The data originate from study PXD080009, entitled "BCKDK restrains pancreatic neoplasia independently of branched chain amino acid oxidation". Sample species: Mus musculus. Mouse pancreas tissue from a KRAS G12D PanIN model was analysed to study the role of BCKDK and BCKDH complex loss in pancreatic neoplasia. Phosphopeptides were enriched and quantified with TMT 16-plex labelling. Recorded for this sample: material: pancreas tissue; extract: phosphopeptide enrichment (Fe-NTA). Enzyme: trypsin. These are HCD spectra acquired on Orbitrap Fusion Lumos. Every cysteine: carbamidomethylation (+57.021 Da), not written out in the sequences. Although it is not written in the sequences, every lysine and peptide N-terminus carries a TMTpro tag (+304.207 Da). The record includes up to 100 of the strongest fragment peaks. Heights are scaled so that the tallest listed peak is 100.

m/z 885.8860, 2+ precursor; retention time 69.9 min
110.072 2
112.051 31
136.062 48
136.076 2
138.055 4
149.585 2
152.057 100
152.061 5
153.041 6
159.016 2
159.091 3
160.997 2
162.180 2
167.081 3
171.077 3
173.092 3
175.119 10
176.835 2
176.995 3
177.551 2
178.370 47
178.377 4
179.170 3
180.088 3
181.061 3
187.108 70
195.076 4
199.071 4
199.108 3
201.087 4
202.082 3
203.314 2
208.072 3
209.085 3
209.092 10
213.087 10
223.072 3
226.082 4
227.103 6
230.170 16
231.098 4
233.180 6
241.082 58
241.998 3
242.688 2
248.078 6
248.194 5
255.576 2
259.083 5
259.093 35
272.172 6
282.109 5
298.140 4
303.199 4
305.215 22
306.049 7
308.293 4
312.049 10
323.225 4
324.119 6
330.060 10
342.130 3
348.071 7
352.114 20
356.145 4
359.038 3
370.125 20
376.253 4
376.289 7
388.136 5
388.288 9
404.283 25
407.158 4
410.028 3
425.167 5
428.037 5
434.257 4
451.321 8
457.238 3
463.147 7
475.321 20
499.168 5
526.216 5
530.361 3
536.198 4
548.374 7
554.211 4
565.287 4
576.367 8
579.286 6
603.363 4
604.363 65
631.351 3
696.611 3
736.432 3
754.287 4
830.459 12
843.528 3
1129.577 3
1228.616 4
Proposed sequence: VAEPEES[Phospho]EAEEPA [99%]
PTMs: phosphorylation on S7; Chemical formula: C65[13C]7H113N14[15N]2O33P; Calculated monoisotopic mass: 1769.7569 Da; Precursor mass error: +0.3 ppm; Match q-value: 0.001; Protein match: Matrix-remodeling-associated protein 7 (Mxra7, Q9CZH7); Residues: 73-85; Observed mass: 1769.757 Da; Cleavage: one end was not made by the enzyme; Order not shown by the fragments: P4-E5, E6-E11, P12-A13
Peak identities: y2 at 187.108, b3 at 604.363, b1 at 404.283, intact tag at 305.215, b2 at 475.321, b5 at 830.459, a3 at 576.367, a1 at 376.289, int(EPE) at 356.145, y3-H2O at 298.140